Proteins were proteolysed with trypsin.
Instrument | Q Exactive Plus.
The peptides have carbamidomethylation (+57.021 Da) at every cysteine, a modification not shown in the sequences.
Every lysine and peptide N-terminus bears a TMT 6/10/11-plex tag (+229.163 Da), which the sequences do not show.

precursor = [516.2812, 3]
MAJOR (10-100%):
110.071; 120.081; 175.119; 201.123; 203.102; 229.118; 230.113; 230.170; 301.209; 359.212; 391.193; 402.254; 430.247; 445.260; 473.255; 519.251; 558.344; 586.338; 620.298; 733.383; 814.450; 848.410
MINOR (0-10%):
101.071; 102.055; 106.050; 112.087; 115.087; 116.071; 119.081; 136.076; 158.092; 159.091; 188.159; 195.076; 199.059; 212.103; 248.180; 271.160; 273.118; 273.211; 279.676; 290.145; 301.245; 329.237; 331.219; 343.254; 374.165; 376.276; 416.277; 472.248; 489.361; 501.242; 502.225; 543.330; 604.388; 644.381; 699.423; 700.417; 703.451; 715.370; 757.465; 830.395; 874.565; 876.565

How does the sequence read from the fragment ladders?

Taking the precursor at m/z 516.2812 with its charge of 3+, we get a neutral mass of 1545.822 Da.

Reading the y ions from the C-terminus, with water plus a proton (19.018) as the start:
y1 175.119: +156.101 = R
y2 290.145: +115.026 = D
y3 391.193: +101.048 = T
y4 519.251: +128.058 = Q
y5 620.298: +101.047 = T
y6 733.383: +113.085 = L/I
y7 848.410: +115.027 = D
Remaining mass between the last y ion and MH+: 698.42 = unidentified residues

b-ion series, N-terminus onward, starting at 1.007 (a proton):
b1 359.212: +358.205 = E with the terminal +229.16
b2 473.255: +114.043 = N
b3 586.338: +113.083 = L/I
b4 699.423: +113.085 = L/I
b5 814.450: +115.027 = D

The peptide ENIIDLTQTDR is the match, with a theoretical mass of 1545.820 Da. Note that the steps do not separate L from I.

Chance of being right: 0.99
Identified fragments:
175.119: y1
290.145: y2
391.193: y3
519.251: y4
620.298: y5
733.383: y6
848.410: y7
359.212: b1
473.255: b2
586.338: b3
699.423: b4
814.450: b5
158.092: y1-NH3
273.118: y2-NH3
374.165: y3-NH3
501.242: y4-H2O
502.225: y4-NH3
715.370: y6-H2O
830.395: y7-H2O
472.248: y8-H2O++
331.219: a1
445.260: a2
558.344: a3
201.123: ID-CO internal
212.103: TQ-H2O internal
229.118: ID internal
230.113: TQ internal
101.071: imm. Q
102.055: imm. E
112.087: imm. R-NH3
230.170: tag ion